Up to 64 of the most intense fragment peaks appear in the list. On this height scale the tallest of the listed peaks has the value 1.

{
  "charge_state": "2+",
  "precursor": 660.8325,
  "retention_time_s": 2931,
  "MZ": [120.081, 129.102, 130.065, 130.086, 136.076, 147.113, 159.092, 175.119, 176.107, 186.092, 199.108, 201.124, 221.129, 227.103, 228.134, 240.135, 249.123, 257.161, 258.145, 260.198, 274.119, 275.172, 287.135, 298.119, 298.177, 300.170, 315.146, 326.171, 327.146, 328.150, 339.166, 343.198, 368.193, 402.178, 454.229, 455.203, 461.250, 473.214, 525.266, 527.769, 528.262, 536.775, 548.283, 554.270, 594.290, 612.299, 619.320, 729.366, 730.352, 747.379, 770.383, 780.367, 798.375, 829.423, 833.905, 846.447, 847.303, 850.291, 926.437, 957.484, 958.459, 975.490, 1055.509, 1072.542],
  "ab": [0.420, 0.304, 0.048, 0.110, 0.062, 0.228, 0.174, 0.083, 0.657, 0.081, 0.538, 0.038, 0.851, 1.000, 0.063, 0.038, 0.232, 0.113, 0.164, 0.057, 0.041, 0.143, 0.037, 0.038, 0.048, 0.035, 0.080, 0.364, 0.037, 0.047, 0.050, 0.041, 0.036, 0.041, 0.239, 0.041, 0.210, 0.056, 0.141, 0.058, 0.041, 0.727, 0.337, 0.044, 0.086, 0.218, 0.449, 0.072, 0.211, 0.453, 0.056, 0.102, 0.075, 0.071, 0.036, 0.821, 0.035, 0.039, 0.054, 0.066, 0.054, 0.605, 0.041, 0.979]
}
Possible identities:
* FTPEVQASWQK (0.99)
Modified residues: none; Mass error: -0.4 ppm; Share of listed intensity explained: 85%; Bond coverage: 9 of 10; Stretches of unproven order: F1-T2
Fragment assignments:
m/z 227.103: int. PE
m/z 1072.542: y9
m/z 221.129: a2
m/z 846.447: y7
m/z 536.775: y9(2+)
m/z 975.490: y8
m/z 199.108: int. TP
m/z 747.379: y6
m/z 619.320: y5
m/z 120.081: immonium F
m/z 326.171: int. PEV
m/z 548.283: y4
m/z 129.102: y1-H2O
m/z 454.229: int. PEVQ
m/z 249.123: b2
m/z 147.113: y1
m/z 612.299: int. PEVQAS
m/z 730.352: y6-NH3
m/z 461.250: y3
m/z 159.092: immonium W
m/z 258.145: y2-NH3
m/z 275.172: y2
m/z 525.266: int. PEVQA
m/z 257.161: y2-H2O
m/z 130.086: y1-NH3
m/z 315.146: int. WQ
m/z 729.366: y6-H2O
m/z 829.423: y7-NH3
m/z 957.484: y8-H2O
m/z 228.134: int. VQ
m/z 527.769: y9-H2O(2+)
m/z 473.214: int. QASW
m/z 958.459: y8-NH3
m/z 328.150: int. TPE
m/z 528.262: y9-NH3(2+)
m/z 402.178: int. SWQ
m/z 274.119: int. SW
m/z 1055.509: y9-NH3
m/z 287.135: int. QAS

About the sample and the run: Organism: Homo sapiens. Experimental condition: clinical group: histologically normal; time: fetal; material: gut; extract: basic reversed-phase peptide fractionation; method: basic reversed-phase fractionation, LTQ Orbitrap Elite; fraction: 02. Fragmentation = HCD.